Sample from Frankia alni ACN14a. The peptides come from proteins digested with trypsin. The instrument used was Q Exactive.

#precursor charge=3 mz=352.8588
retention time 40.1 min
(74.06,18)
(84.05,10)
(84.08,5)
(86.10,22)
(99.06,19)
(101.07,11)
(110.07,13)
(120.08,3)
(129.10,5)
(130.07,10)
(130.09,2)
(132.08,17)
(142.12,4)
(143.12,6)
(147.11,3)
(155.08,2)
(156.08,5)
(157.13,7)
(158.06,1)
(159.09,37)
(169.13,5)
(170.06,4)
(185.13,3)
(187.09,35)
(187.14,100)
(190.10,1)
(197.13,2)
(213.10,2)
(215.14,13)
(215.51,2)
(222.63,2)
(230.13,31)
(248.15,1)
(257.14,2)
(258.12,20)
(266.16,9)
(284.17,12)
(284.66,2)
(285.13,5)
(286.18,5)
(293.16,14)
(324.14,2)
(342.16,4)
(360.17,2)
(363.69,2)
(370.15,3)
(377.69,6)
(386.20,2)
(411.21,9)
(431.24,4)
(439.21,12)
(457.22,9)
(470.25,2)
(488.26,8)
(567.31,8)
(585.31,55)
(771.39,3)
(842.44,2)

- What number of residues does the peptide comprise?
  The peptide is 9 residues long.

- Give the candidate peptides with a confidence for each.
  * TLAWPGFHK - near certain, 99%

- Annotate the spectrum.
  74.06 y1²⁺, 84.08 imm. K-NH3, 86.10 imm. L/I, 110.07 imm. H, 120.08 imm. F, 129.10 y1-H2O, 130.09 y1-NH3, 147.11 y1, 155.08 internal PG, 157.13 internal LA-CO, 159.09 imm. W, 185.13 internal LA, 187.14 a2, 197.13 b2-H2O, 215.14 b2, 230.13 internal AW-CO, 257.14 internal FH-CO, 258.12 internal AW, 266.16 y2-H2O, 284.17 y2, 285.13 internal FH, 286.18 b3, 293.16 y5²⁺, 342.16 internal GFH, 377.69 y6-NH3²⁺, 386.20 y6²⁺, 431.24 y3, 439.21 internal PGFH, 470.25 y4-H2O, 488.26 y4, 585.31 y5, 771.39 y6, 842.44 y7

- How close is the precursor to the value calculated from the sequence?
  The mass error is -0.6 ppm, as the calculated m/z is 352.8590.

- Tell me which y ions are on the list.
  y1, y2, y3, y4, y5, y6 and y7.

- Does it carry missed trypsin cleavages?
  No site was missed.

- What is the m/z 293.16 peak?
  Peak m/z 293.16 -> y5²⁺: the last 5 residues (PGFHK), charge 2+.